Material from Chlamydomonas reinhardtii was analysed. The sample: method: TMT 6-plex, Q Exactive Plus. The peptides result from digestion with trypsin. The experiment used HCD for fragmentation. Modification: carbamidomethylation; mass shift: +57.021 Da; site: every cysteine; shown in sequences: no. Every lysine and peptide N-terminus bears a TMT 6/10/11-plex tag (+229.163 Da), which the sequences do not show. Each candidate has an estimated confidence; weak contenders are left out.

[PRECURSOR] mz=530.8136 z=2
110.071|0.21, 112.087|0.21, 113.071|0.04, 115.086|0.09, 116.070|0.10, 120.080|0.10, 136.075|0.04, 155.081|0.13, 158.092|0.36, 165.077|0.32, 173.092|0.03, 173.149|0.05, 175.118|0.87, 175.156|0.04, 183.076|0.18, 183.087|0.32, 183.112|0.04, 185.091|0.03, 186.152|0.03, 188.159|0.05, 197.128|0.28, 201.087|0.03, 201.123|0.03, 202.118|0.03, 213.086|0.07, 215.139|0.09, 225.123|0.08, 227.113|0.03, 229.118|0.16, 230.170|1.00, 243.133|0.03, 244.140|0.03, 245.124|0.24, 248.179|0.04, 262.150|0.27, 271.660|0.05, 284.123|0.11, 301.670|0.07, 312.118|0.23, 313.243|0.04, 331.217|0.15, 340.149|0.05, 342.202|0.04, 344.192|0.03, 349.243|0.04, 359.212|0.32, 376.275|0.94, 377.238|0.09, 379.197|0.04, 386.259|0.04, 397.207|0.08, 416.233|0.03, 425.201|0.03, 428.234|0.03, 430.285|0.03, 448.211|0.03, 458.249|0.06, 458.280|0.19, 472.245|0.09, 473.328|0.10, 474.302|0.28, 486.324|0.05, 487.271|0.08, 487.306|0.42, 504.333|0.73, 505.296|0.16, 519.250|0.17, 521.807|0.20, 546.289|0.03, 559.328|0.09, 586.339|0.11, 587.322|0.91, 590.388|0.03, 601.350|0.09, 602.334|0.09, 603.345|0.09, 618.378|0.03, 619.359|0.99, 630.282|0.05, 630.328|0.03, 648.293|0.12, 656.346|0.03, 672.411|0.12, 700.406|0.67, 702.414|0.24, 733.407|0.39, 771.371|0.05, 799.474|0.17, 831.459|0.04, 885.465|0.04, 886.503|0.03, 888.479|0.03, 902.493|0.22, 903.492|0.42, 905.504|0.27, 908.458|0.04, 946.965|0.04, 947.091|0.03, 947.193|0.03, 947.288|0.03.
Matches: {"EVEIVSR": 0.99}
Chemical formula: C43[13C]4H82N11[15N]O15; Precursor mass error: -0.1 ppm; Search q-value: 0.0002; Observed mass: 1059.613 Da
Assignments:
- immonium R-NH3, 112.087
- y1-NH3, 158.092
- y1, 175.118
- tag ion, 230.170
- y2-H2O, 244.140
- y2-NH3, 245.124
- y2, 262.150
- a1, 331.217
- int(VEI), 342.202
- y3-NH3, 344.192
- b1, 359.212
- a2, 430.285
- b2, 458.280
- y4, 474.302
- prec-H2O 2+, 521.807
- a3, 559.328
- b3, 587.322
- y5, 603.345
- a4, 672.411
- b4, 700.406
- y6, 702.414
- b5, 799.474
- b6, 886.503